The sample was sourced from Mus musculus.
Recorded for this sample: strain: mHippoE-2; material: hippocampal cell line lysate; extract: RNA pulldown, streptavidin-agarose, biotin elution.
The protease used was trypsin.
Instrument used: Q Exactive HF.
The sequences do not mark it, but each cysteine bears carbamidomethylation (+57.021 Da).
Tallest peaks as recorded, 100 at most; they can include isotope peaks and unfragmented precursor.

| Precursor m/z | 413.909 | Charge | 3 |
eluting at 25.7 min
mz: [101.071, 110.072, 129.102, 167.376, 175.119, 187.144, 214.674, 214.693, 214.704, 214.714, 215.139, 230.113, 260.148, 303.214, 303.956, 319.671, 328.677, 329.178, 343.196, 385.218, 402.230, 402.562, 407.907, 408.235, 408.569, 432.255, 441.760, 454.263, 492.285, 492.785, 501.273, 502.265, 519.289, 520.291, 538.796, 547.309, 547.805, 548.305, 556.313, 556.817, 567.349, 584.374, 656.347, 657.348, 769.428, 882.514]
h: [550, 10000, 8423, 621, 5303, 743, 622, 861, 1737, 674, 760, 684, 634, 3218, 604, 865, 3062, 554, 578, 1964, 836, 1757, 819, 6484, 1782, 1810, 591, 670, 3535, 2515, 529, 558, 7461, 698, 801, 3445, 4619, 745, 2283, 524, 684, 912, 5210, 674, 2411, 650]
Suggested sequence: KQTLLHSEKR (near certain)
Mods: none
Theoretical neutral mass: 1238.7095 Da
Explained intensity: 82%
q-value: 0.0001
Observed mass: 1238.705 Da
Order not shown by the fragments: none
Fragment assignments: 101.07 [imm(Q)], 110.07 [imm(H)], 175.12 [y1], 187.14 [int TL-CO], 215.14 [int TL], 230.11 [int QT], 260.15 [y4^2], 303.21 [y2], 319.67 [y5-H2O^2], 328.68 [y5^2], 329.18 [y5^2 iso1], 343.20 [int QTL], 385.22 [y6^2], 407.91 [precursor-H2O^3], 408.24 [precursor-NH3^3], 408.57 [precursor-NH3^3 iso1], 432.26 [y3], 441.76 [y7^2], 454.26 [b4-NH3], 492.29 [y8^2], 492.79 [y8^2 iso1], 501.27 [y4-H2O], 502.27 [y4-NH3], 519.29 [y4], 520.29 [y4 iso1], 547.31 [y9-H2O^2], 547.81 [y9-NH3^2], 548.31 [y9-NH3^2 iso1], 556.31 [y9^2], 556.82 [y9^2 iso1], 567.35 [b5-NH3], 584.37 [b5], 656.35 [y5], 657.35 [y5 iso1], 769.43 [y6], 882.51 [y7]